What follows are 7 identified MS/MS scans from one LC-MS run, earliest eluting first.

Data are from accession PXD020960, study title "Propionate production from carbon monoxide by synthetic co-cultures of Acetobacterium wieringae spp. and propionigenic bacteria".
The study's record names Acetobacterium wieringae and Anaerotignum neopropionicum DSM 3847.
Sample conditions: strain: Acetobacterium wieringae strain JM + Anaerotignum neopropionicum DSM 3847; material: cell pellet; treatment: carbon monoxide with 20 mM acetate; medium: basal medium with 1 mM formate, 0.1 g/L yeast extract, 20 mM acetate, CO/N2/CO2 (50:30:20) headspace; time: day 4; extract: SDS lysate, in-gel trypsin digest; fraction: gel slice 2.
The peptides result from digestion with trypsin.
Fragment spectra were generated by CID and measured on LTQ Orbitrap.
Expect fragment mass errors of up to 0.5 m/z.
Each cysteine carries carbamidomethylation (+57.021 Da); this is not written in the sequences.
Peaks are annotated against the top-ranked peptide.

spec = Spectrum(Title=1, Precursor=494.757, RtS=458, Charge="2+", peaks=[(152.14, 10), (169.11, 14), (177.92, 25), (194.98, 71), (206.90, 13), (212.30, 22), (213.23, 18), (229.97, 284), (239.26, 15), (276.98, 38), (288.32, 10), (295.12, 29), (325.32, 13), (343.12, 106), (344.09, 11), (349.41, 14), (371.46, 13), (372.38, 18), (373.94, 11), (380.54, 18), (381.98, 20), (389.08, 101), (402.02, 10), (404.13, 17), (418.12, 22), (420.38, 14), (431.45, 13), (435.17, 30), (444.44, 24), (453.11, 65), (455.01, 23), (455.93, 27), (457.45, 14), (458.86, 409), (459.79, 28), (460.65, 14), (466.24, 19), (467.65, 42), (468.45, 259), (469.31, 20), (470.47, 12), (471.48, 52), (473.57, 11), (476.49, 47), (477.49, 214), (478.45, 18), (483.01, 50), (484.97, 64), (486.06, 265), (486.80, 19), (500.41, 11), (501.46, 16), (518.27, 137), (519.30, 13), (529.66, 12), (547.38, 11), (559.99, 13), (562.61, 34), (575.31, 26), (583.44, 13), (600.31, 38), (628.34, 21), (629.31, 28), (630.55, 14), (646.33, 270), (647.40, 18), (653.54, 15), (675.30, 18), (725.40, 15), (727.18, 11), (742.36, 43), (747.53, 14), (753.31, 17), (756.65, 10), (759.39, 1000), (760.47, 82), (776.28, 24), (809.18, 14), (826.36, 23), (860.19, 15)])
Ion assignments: 389.08 is y3 | 518.27 is y4 | 646.33 is y5 | 759.39 is y6 | 229.97 is b2 | 343.12 is b3 | 600.31 is b5 | 628.34 is y5-H2O | 629.31 is y5-NH3 | 742.36 is y6-NH3 | 486.06 is parent-H2O 2+ | 519.30 is y4 isotope | 647.40 is y5 isotope | 760.47 is y6 isotope
Possible sequences: {"TQLQENQK": "very strong, 99%"}
Modified residues: none | Calculated mass: 987.4985 Da | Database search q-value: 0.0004 | Protein match: Fructose-1,6-bisphosphatase class 3 (fbp, A0ABY6HCZ3) | Location: 7-14 | Organism: Acetobacterium wieringae | Observed mass: 987.499 Da

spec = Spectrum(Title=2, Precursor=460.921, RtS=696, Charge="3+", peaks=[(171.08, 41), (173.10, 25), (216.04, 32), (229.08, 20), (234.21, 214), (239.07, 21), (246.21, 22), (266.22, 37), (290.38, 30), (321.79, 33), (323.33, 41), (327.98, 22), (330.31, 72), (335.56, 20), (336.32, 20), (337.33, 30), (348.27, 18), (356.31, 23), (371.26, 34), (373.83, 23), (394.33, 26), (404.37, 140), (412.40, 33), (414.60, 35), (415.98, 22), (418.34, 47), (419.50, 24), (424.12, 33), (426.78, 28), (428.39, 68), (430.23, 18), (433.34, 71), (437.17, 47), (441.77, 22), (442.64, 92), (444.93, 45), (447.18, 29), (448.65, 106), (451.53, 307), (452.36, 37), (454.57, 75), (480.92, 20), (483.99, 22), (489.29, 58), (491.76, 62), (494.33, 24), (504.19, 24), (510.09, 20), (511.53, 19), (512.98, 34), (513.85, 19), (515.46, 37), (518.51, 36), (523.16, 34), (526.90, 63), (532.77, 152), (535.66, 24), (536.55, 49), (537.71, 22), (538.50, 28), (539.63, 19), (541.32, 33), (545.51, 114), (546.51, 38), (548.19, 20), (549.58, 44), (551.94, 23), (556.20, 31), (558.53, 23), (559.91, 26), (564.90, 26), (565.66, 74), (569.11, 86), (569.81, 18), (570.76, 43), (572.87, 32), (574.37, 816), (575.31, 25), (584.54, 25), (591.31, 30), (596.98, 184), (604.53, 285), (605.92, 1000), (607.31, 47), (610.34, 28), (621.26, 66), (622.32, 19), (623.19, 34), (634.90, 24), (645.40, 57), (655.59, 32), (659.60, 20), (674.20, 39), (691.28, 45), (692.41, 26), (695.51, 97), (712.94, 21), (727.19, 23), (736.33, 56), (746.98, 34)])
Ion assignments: 234.21 is y2 | 645.40 is y6 | 605.92 is y11 2+ | 404.37 is y11 3+ | 171.08 is b2 | 574.37 is b11 2+ | 596.98 is y11-H2O 2+
Possible sequences: {"AVIDHVTPAKDSK": "very strong, 99%"}
Modified residues: none | Calculated mass: 1379.7409 Da | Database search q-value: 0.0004 | Observed mass: 1379.741 Da

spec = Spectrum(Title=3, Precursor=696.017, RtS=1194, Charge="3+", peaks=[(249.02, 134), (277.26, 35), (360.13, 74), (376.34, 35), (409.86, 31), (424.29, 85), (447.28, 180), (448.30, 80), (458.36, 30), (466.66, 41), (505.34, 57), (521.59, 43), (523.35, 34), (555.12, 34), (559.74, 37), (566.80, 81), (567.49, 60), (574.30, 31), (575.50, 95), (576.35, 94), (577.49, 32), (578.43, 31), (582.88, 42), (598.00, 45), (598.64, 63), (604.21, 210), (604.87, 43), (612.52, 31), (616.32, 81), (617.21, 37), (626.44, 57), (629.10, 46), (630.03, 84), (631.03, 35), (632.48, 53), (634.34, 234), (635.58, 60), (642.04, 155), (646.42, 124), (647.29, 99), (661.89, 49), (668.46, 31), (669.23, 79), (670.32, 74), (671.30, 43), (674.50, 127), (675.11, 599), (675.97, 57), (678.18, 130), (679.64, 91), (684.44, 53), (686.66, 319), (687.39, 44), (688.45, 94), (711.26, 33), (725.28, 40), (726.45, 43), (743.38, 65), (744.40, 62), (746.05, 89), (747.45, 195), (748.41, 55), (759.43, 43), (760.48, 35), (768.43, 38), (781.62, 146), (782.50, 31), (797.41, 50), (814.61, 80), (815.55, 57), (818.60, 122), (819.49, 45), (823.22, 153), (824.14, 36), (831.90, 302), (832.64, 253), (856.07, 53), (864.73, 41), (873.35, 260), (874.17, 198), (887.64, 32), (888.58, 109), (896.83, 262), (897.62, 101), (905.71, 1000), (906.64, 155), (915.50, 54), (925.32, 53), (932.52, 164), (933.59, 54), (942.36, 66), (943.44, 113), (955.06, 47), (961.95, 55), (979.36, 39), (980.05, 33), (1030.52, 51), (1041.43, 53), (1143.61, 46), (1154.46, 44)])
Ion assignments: 376.34 is y3 | 505.34 is y4 | 634.34 is y5 | 747.45 is y6 | 818.60 is y7 | 932.52 is y8 | 523.35 is y9 2+ | 566.80 is y10 2+ | 688.45 is y12 2+ | 746.05 is y13 2+ | 781.62 is y14 2+ | 831.90 is y15 2+ | 905.71 is y16 2+ | 604.21 is y16 3+ | 277.26 is b2 | 424.29 is b3 | 711.26 is b6 | 1041.43 is b9 | 1154.46 is b10 | 616.32 is y5-H2O | 617.21 is y5-H2O isotope | 748.41 is y6 isotope | 819.49 is y7 isotope | 933.59 is y8 isotope
Possible sequences: {"YIM(+15.99)TADKDSLNALEETKK": "very strong, 99%"}
Modified residues: oxidation on M3 | Calculated mass: 2085.0300 Da | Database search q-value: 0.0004 | Observed mass: 2085.029 Da

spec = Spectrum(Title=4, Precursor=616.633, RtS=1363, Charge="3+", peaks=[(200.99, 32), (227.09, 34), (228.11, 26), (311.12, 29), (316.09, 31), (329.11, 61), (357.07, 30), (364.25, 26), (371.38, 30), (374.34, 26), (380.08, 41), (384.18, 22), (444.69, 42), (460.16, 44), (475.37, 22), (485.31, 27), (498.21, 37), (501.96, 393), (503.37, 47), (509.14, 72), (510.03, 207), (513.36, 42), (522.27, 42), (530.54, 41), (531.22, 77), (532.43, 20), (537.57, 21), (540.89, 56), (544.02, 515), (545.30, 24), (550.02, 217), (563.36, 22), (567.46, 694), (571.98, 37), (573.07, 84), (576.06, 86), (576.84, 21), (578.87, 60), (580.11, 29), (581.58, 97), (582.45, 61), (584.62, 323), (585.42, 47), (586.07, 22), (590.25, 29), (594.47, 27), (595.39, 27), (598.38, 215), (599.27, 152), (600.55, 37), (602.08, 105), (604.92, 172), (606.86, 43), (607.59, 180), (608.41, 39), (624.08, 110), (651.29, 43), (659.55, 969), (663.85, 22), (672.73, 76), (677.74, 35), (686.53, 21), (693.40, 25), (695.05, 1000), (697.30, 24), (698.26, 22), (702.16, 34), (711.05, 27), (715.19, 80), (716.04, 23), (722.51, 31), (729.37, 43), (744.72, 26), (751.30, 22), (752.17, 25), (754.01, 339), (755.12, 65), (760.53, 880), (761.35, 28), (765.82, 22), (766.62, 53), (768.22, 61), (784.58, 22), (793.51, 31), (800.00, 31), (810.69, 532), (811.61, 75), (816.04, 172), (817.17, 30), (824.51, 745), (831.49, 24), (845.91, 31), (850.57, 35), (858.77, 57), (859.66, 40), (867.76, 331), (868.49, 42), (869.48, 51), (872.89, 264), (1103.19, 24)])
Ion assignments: 374.34 is y4 | 501.96 is y9 2+ | 567.46 is y10 2+ | 624.08 is y11 2+ | 659.55 is y12 2+ | 695.05 is y13 2+ | 760.53 is y14 2+ | 824.51 is y15 2+ | 550.02 is y15 3+ | 867.76 is y16 2+ | 460.16 is b4 | 531.22 is b5 | 715.19 is b7 | 573.07 is y16-H2O 3+ | 602.08 is b11 2+ or b6 | 716.04 is b7 isotope
Possible sequences: {"LSQMAAIMNENDRAAGR": "very strong, 99%"}
Modified residues: none | Calculated mass: 1846.8778 Da | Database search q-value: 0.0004 | Protein match: Aldehyde ferredoxin oxidoreductase family protein (FXB42_01365, A0A5D0WVH4) | Location: 168-184 | Organism: Acetobacterium wieringae | Observed mass: 1846.877 Da

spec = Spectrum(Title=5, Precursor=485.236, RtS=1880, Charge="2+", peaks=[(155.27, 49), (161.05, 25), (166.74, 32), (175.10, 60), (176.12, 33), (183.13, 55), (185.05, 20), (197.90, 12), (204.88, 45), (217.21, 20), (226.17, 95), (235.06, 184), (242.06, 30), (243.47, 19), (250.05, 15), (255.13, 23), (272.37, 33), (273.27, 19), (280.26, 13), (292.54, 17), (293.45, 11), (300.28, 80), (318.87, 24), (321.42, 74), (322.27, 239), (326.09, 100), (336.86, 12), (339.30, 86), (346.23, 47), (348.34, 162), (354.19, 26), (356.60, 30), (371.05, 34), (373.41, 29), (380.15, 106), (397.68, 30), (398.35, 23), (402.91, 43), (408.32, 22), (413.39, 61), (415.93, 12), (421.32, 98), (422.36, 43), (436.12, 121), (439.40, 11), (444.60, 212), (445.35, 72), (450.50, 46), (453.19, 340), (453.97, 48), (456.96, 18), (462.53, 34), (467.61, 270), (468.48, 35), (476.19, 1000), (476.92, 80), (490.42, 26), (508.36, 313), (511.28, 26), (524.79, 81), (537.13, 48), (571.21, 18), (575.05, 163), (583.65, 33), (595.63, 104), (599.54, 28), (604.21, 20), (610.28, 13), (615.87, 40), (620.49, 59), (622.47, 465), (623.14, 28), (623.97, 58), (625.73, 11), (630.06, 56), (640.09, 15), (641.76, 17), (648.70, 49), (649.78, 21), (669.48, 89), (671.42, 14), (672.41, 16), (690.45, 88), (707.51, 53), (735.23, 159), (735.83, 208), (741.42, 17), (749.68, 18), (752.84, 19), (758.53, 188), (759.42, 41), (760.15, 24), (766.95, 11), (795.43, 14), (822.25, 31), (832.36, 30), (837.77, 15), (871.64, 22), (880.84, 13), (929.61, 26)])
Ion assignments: 175.10 is y1 | 322.27 is y2 | 508.36 is y3 | 622.47 is y4 | 735.23 is y5 | 235.06 is b2 | 348.34 is b3 | 490.42 is y3-H2O | 445.35 is b4-NH3 | 476.19 is parent-H2O 2+
Possible sequences: {"M(+15.99)SLNWFR": "very strong, 99%"}
Modified residues: oxidation on M1 | Calculated mass: 968.4538 Da | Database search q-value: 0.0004 | Protein match: Iron-containing alcohol dehydrogenase (FXB42_01820, A0A5D0WWM4) | Location: 1-7 | Organism: Acetobacterium wieringae | Observed mass: 968.457 Da

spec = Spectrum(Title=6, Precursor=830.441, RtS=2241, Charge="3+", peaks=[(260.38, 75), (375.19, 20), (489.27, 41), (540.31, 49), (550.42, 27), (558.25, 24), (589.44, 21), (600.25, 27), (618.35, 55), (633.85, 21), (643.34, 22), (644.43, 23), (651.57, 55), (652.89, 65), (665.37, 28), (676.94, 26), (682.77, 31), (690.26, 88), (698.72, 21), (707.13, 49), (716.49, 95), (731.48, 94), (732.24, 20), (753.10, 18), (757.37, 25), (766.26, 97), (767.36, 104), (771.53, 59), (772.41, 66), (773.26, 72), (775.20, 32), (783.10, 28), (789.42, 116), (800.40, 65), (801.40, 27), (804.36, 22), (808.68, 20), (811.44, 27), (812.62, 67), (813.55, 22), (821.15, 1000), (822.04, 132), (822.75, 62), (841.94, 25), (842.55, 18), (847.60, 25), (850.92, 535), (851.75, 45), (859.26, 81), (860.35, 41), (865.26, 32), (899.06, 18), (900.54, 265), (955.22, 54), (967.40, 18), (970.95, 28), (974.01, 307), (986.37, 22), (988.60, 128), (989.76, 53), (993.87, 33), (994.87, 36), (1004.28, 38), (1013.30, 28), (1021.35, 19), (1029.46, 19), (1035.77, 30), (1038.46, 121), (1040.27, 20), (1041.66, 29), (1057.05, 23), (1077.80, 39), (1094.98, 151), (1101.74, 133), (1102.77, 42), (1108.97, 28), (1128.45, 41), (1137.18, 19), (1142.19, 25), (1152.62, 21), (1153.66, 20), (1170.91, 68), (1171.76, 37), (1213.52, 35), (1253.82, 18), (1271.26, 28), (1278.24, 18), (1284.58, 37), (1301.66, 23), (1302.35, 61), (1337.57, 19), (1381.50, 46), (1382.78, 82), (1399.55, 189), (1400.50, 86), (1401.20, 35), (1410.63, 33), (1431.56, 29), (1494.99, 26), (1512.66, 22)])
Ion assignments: 847.60 is y8 | 716.49 is y14 2+ | 900.54 is y18 2+ | 974.01 is y19 2+ | 1038.46 is y20 2+ | 1094.98 is y21 2+ | 690.26 is b6 | 789.42 is b7 | 850.92 is y17 2+ or b17 2+
Possible sequences: {"TAQLEFVGPDGTVILTGKDVVDSK": "strong, 90%"}
Modified residues: none | Calculated mass: 2488.3061 Da | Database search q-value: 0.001 | Protein match: Protein translocase subunit SecD (secD, A0ABY6HA86) | Location: 126-149 | Organism: Acetobacterium wieringae | Observed mass: 2488.301 Da

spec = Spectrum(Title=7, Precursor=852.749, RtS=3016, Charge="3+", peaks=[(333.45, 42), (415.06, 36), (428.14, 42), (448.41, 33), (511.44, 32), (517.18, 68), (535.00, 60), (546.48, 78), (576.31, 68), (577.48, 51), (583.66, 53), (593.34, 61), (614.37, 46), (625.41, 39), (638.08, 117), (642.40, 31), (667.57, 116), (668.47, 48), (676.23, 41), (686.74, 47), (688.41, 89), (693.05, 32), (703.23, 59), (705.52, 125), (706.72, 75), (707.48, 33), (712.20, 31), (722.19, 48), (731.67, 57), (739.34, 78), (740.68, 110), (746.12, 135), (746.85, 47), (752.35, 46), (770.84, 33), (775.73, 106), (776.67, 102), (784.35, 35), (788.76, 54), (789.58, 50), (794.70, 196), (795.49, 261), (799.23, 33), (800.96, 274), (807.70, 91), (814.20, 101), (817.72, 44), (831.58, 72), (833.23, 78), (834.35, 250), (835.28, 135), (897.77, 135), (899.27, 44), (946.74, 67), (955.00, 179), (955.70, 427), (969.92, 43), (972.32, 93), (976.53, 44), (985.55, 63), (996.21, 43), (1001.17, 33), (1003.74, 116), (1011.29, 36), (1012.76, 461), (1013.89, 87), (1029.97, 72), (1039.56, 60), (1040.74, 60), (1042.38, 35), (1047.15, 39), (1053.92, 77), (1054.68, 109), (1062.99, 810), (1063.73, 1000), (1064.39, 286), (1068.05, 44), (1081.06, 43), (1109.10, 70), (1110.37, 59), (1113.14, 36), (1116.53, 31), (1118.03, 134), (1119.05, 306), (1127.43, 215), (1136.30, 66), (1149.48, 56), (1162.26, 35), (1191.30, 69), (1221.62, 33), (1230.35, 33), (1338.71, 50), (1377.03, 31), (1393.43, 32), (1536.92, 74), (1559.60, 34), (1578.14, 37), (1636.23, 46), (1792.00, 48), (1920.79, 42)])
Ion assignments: 688.41 is y6 | 638.08 is y11 2+ | 775.73 is y13 2+ | 833.23 is y14 2+ | 897.77 is y15 2+ | 955.00 is y16 2+ | 1012.76 is y17 2+ | 1062.99 is y18 2+ | 1127.43 is y19 2+ | 800.96 is y20 3+ | 1162.26 is b20 2+ | 1003.74 is y17-H2O 2+ | 1118.03 is y19-H2O 2+ | 740.68 is b13-H2O 2+
Possible sequences: {"VGFQTDDENFEESLKELIEVSK": "very strong, 99%"}
Modified residues: none | Calculated mass: 2555.2279 Da | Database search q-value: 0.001 | Protein match: Alanine racemase (alr, A0A136WFE8) | Location: 137-158 | Organism: Anaerotignum neopropionicum | Observed mass: 2555.225 Da